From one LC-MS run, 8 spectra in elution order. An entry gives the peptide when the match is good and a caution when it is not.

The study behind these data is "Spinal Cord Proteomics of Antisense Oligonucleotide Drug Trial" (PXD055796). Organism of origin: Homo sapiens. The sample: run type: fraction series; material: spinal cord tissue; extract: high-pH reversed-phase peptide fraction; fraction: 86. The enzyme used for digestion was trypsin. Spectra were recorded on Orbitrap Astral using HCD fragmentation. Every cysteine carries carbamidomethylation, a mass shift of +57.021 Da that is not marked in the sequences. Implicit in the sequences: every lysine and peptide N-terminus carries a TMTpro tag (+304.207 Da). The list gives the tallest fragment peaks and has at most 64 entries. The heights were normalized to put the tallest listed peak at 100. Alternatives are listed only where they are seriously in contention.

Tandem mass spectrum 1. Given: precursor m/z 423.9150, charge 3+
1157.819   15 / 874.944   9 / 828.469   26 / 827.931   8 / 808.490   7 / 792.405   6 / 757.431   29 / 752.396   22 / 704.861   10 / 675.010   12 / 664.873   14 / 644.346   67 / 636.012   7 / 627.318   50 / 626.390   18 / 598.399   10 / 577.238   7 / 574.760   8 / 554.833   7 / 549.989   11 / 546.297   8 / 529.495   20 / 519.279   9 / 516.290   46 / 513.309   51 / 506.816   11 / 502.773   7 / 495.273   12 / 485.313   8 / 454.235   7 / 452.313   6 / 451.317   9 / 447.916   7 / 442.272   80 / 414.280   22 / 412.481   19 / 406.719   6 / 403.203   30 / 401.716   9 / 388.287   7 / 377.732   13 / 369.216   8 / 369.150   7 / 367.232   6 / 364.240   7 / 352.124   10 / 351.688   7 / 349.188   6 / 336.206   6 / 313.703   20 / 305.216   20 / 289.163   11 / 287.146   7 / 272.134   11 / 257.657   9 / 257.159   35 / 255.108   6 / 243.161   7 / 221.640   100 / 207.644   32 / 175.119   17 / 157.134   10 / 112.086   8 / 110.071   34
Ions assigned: nothing assigned
Assignment: unidentified

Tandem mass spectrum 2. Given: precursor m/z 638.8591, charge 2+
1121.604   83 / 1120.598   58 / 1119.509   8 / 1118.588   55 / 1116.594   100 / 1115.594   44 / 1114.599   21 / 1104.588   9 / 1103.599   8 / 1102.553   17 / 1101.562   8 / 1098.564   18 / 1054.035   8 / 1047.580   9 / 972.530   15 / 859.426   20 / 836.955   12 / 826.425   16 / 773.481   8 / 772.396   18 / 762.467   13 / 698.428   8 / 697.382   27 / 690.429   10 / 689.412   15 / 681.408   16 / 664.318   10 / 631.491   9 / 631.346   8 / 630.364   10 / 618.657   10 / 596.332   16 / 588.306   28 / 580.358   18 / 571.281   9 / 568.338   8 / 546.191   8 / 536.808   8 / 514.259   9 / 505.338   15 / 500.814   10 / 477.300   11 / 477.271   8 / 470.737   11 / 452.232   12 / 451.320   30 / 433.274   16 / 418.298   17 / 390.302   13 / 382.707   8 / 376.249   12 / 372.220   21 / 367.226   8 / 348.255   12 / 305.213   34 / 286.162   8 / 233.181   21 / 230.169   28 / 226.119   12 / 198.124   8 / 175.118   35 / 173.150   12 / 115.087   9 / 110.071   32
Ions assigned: y1 at 175.118; whole tag at 305.213; y5 at 588.306; y8 at 859.426; y7 at 772.396; b1 at 418.298; b2 at 505.338; b4 at 689.412; a1 at 390.302; y5-17 at 571.281
Assignment: LSPSPTSQR
Confidence: less likely, 35%
Alternatives: something else - more likely than not, 65%

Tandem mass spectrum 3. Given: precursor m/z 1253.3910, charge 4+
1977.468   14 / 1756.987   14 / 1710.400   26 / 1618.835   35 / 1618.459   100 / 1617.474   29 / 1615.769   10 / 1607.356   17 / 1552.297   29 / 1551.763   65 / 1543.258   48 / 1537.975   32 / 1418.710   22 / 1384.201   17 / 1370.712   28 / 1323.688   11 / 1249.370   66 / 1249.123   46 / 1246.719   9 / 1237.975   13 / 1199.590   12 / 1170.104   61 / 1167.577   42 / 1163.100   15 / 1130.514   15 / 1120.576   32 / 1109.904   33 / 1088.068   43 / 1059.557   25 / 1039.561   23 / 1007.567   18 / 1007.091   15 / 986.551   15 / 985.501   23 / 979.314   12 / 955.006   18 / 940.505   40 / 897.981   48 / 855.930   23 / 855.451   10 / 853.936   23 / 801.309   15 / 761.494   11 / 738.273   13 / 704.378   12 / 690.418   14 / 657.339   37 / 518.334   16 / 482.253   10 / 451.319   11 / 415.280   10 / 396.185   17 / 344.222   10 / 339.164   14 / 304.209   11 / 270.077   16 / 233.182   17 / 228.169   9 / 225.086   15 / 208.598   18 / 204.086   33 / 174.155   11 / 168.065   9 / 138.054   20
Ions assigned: nothing assigned
Assignment: no confident match

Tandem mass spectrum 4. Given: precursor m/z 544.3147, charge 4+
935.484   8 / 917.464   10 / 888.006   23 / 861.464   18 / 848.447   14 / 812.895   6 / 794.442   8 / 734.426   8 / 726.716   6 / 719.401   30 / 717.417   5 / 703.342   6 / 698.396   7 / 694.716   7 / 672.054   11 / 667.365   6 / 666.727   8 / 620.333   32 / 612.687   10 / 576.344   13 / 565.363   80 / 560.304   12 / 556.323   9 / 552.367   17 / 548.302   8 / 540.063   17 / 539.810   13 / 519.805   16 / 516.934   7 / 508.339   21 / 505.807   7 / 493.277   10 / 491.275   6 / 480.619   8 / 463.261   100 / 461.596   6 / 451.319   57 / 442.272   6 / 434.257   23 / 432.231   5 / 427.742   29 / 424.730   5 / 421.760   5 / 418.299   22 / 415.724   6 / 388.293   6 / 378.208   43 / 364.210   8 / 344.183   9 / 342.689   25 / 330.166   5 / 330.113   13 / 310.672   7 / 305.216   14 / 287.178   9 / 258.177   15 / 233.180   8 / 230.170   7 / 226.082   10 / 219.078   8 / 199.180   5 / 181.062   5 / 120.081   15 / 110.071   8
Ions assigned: nothing assigned
Assignment: unknown

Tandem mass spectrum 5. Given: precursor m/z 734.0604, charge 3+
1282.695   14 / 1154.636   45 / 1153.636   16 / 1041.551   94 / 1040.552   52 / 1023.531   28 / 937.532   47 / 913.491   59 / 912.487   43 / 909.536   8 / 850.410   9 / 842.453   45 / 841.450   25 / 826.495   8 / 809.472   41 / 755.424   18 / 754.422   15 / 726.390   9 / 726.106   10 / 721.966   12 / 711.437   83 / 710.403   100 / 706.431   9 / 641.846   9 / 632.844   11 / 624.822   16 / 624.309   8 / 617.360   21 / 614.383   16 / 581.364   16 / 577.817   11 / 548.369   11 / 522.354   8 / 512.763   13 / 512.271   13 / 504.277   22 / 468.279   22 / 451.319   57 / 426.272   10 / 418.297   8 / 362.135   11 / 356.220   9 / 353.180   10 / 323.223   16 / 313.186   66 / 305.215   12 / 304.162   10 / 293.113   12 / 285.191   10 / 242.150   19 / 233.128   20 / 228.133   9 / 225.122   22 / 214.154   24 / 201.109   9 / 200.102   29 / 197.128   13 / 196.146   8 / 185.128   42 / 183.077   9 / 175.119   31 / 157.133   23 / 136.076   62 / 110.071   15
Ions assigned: nothing assigned
Assignment: unidentified

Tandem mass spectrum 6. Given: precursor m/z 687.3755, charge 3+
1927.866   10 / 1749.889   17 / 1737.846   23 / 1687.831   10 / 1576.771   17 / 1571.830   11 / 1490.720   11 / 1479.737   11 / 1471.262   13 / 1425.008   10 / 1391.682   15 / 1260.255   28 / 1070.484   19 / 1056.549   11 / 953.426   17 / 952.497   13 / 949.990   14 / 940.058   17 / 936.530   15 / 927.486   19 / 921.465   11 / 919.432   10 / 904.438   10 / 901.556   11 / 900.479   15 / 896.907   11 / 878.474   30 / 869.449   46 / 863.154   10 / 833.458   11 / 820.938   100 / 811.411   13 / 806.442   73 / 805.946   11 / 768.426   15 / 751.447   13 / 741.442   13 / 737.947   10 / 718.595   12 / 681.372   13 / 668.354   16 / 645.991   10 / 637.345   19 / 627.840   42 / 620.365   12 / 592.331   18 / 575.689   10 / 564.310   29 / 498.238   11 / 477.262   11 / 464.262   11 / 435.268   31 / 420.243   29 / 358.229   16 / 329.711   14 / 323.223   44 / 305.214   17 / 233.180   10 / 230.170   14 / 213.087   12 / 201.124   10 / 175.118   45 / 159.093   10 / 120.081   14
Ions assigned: nothing assigned
Assignment: no confident match

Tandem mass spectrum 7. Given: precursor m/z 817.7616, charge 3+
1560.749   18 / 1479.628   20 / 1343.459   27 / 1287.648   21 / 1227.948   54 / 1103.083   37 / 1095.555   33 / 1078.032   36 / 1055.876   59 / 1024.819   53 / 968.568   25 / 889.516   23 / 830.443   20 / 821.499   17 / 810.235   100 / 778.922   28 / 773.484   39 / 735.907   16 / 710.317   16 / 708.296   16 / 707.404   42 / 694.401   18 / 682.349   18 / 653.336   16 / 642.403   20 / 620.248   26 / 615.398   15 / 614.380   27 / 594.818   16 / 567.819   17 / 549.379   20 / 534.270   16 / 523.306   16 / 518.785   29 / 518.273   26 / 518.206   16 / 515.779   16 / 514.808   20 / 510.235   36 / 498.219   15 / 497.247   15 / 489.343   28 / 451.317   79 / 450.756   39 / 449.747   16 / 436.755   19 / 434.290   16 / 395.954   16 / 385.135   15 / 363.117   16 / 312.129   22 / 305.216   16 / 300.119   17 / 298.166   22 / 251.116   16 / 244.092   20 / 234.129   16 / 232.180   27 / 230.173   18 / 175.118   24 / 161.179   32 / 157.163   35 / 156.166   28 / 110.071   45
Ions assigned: nothing assigned
Assignment: none found

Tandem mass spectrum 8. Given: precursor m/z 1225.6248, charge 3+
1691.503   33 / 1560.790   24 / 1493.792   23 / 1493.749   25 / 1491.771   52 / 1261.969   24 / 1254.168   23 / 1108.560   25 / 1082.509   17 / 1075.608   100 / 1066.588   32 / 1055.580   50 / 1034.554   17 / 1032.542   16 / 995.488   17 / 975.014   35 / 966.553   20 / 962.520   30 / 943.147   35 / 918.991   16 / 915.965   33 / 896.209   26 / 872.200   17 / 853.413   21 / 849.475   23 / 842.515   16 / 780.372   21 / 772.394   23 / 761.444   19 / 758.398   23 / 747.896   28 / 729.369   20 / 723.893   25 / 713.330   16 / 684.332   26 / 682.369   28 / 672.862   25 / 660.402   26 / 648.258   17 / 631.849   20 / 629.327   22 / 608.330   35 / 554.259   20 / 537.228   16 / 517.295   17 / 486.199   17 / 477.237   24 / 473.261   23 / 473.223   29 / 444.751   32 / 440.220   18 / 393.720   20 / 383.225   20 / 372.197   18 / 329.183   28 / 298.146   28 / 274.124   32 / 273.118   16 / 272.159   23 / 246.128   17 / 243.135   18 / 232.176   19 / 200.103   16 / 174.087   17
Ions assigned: b8 at 1075.608; b11 at 1491.771; b7 at 962.520; b3 at 660.402; y14-18 at 1493.749; b4 at 761.444; y5 at 517.295; y3-18 at 273.118
Assignment: QVQTSGGLWTECIAQLSPEQQAAIQELLNSA
Confidence: about even, 60%
Alternatives: something else - about even, 40%